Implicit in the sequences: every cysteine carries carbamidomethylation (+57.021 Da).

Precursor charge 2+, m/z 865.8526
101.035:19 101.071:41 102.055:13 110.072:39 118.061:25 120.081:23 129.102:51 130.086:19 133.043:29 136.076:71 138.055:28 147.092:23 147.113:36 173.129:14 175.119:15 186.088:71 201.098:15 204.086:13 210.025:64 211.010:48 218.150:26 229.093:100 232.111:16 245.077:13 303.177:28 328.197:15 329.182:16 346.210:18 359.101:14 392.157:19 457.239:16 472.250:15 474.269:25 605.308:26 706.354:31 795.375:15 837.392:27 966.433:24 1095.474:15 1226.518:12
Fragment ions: 147.113: y1 | 218.150: y2 | 346.210: y3 | 474.269: y4 | 605.308: y5 | 706.354: y6 | 837.392: y7 | 966.433: y8 | 1095.474: y9 | 101.035: b1 | 229.093: b2 | 392.157: b3 | 129.102: y1-H2O | 130.086: y1-NH3 | 328.197: y3-H2O | 329.182: y3-NH3 | 457.239: y4-NH3 | 201.098: a2 | 245.077: int(DE) | 101.071: immonium Q | 102.055: immonium E | 136.076: immonium Y
Putative peptide: [Carbamyl]-GQYDEEEMTMQQAK
Confidence in the match: firm
Not ruled out: none close
Mods: carbamylation on the N-terminus
Molecular formula: C69H107N19O29S2
Theoretical neutral mass: 1729.6924 Da
Bond coverage: 12 of 13
From protein: Desmoglein-3 (DSG3, P32926)
Position in protein: 31-44
Measured neutral mass: 1729.691 Da

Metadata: The sample under study is from Homo sapiens. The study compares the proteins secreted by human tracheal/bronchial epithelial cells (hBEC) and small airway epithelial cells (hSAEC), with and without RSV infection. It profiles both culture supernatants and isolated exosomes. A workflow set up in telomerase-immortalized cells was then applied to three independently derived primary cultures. Digested with trypsin. For these spectra the fragmentation method was HCD.